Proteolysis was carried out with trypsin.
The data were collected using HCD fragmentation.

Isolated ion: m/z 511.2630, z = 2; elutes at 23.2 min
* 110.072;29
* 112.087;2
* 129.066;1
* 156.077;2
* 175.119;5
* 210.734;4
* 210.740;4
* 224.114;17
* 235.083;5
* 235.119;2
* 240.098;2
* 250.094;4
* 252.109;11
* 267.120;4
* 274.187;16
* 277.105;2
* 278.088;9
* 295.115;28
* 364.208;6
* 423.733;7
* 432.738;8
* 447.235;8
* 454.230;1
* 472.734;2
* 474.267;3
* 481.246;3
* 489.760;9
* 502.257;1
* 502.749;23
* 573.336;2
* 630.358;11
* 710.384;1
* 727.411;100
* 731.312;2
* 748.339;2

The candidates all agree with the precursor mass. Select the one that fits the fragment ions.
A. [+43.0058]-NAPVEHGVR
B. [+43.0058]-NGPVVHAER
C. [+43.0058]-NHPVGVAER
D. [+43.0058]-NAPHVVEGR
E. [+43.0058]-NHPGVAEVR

E.

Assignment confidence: 99%
Identified fragments: 110.072 = imm. H; 112.087 = imm. R-NH3; 175.119 = y1; 235.119 = internal-HP; 267.120 = a2; 274.187 = y2; 277.105 = b2-H2O; 278.088 = b2-NH3; 295.115 = b2; 364.208 = y7++; 423.733 = y8-H2O++; 432.738 = y8++; 454.230 = internal-PGVAE; 474.267 = y4; 502.257 = precursor-H2O++; 502.749 = precursor-NH3++; 573.336 = y5; 630.358 = y6; 710.384 = y7-NH3; 727.411 = y7; 731.312 = b7-NH3; 748.339 = b7